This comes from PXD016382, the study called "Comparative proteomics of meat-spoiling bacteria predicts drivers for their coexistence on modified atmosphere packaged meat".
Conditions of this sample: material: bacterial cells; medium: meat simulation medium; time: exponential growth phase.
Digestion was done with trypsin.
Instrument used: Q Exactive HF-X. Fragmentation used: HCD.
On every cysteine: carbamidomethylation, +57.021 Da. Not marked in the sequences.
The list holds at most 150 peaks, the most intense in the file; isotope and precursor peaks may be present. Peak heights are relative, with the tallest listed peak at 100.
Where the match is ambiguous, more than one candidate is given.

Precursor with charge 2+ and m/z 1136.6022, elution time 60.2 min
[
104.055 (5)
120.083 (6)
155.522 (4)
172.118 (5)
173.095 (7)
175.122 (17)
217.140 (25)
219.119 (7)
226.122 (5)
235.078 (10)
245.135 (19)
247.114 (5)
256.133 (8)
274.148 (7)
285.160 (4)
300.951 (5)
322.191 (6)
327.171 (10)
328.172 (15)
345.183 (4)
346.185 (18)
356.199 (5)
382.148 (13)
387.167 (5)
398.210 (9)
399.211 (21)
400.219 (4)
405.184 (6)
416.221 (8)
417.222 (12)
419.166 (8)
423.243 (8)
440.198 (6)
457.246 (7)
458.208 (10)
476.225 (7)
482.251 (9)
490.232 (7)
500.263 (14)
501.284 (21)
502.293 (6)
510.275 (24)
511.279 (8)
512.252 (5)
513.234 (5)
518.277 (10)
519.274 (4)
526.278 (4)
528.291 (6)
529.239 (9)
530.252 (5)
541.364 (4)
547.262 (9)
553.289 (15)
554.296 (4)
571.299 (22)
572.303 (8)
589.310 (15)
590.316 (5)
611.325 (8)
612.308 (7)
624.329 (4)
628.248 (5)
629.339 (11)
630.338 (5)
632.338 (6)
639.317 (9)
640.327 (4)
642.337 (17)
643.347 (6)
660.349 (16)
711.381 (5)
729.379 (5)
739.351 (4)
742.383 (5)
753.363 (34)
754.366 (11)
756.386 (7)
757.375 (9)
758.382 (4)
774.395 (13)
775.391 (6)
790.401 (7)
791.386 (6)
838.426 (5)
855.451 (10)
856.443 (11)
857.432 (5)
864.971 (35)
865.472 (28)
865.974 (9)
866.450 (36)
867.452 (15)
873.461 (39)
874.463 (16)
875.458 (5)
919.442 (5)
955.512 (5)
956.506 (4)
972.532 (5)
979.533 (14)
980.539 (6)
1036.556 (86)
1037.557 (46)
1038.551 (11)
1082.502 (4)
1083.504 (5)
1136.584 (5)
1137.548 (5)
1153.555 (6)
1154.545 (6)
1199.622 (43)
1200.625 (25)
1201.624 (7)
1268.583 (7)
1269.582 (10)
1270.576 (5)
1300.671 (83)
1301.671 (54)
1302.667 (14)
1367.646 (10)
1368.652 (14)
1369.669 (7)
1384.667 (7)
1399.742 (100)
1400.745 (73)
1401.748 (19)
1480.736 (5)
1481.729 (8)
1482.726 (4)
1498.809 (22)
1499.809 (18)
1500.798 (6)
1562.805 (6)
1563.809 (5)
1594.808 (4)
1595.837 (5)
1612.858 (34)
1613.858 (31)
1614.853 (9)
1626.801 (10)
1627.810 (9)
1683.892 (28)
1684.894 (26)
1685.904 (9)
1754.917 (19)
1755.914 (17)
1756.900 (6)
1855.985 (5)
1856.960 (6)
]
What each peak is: y(1) +R 175.122 | y(2) +F 322.191 | y(3) +T 423.243 | y(4) +S 510.275 | y(5) +E 639.317 | y(6) +N 753.363 | y(7) +I 866.450 | y(8) +I 979.533 | y(9) +G 1036.556 | y(10) +Y 1199.622 | y(11) +T 1300.671 | y(12) +V 1399.742 | y(13) +V 1498.809 | y(14) +N 1612.858 | y(15) +A 1683.892 | y(16) +A 1754.917 | y(17) +T 1855.985 | b(2) +MI 245.135 | b(3) +T 346.185 | b(4) +A 417.222 | b(5) +T 518.277 | b(6) +A 589.310 | b(7) +A 660.349 | b(8) +N 774.395 | b(9) +V 873.461 | b(10) +V 972.532 | y(14)-NH3 1595.837 | b(3)-H2O 328.172 | b(4)-H2O 399.211 | b(5)-H2O 500.263 | b(6)-H2O 571.299 | b(7)-H2O 642.337 | b(8)-H2O 756.386 | b(9)-H2O 855.451 | b(9)-NH3 856.443 | b(10)-NH3 955.512 | a(2) 217.140 | internal-TA 173.095 | internal-ANV 285.160 | internal-TATA 345.183 | internal-AANV 356.199 | imm M 104.055 | imm F 120.083 | y(4) isotope 511.279 | b(6)-H2O isotope 572.303 | b(6) isotope 590.316 | y(6) isotope 754.366 | b(8) isotope 775.391 | y(7) isotope 867.452 | b(9) isotope 874.463 | y(8) isotope 980.539 | y(9) isotope 1037.557 | y(10) isotope 1200.625 | y(10) 2nd isotope 1201.624 | y(11) isotope 1301.671 | y(11) 2nd isotope 1302.667 | y(12) isotope 1400.745 | y(12) 2nd isotope 1401.748 | y(13) isotope 1499.809 | y(14) isotope 1613.858 | y(14) 2nd isotope 1614.853 | y(15) isotope 1684.894 | y(15) 2nd isotope 1685.904 | y(16) isotope 1755.914
Rank 1: MITATAANVVTYGIINESTFR (very high)
Elemental formula: C100H162N26O32S; Error: +14.5 ppm; Share of listed intensity explained: 68%; Bonds covered: 19 of 20; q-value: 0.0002; Residues whose order the peaks leave open: M1-I2